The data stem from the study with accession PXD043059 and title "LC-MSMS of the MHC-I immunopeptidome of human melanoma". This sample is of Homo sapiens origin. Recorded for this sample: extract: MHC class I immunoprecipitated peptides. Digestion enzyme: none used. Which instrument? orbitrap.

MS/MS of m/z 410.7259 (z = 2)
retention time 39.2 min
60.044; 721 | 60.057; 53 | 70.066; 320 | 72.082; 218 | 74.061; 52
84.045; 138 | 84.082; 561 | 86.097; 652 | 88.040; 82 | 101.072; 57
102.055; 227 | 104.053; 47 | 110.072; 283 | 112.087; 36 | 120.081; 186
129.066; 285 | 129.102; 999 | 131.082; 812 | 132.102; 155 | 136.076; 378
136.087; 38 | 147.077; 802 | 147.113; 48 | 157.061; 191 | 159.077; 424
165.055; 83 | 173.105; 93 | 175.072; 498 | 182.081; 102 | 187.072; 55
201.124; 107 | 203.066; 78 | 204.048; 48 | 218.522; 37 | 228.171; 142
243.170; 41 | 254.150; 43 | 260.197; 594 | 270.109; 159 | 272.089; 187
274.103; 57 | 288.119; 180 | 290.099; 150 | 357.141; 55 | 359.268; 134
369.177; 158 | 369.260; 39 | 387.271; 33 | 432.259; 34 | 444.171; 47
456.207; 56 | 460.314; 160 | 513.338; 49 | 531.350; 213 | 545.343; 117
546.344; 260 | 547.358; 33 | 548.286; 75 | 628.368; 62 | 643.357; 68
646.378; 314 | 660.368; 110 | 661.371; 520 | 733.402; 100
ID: SSDATVKI, very strong
Modified residues: none
Calculated mass: 819.4338 Da
Intensity explained: 54%
Backbone bonds with an ion: 6 of 7
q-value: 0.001
Organism: Homo sapiens
Order taken from the database: none
Peak identities: 132.102 y1, 260.197 y2, 359.268 y3, 460.314 y4, 531.350 y5, 646.378 y6, 175.072 b2, 290.099 b3, 243.170 y2-NH3, 513.338 y5-H2O, 628.368 y6-H2O, 157.061 b2-H2O, 272.089 b3-H2O, 444.171 b5-H2O, 60.044 a1, 147.077 a2, 159.077 internal DA-CO, 187.072 internal DA, 201.124 internal TV, 203.066 internal SD, 228.171 internal VK, 270.109 internal DAT-H2O, 274.103 internal SDA, 288.119 internal DAT, 72.082 immonium V, 74.061 immonium T, 84.082 immonium K-NH3, 86.097 immonium L/I, 88.040 immonium D